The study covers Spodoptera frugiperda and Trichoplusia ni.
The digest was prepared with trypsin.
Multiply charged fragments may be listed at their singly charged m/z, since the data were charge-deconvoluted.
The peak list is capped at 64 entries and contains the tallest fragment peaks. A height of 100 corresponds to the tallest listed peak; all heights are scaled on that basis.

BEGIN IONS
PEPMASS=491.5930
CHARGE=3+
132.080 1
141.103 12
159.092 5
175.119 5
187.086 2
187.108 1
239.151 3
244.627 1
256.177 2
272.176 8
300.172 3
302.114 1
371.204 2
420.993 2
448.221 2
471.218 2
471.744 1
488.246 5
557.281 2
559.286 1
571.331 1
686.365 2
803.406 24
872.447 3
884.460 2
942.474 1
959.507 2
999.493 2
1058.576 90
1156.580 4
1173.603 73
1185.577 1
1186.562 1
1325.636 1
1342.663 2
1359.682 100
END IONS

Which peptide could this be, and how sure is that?
1. IWDVRPFAPSER (prob. 99%)

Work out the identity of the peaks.
- 159.092: immonium W
- 175.119: y(1)
- 244.627: y(4)++
- 256.177: internal VR
- 272.176: a(2)
- 300.172: b(2)
- 302.114: internal WD
- 371.204: internal DVR
- 471.218: y(4)-NH3
- 471.744: y(8)-NH3++
- 488.246: y(4)
- 557.281: internal WDVR
- 559.286: y(5)
- 803.406: y(7)
- 942.474: y(8)-NH3
- 959.507: y(8)
- 1058.576: y(9)
- 1156.580: y(10)-NH3
- 1173.603: y(10)
- 1342.663: y(11)-NH3
- 1359.682: y(11)

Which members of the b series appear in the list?
b2.

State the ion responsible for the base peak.
The ion y(11) gives the peak at m/z 1359.682; it corresponds to the last 11 residues (WDVRPFAPSER), charge 1+.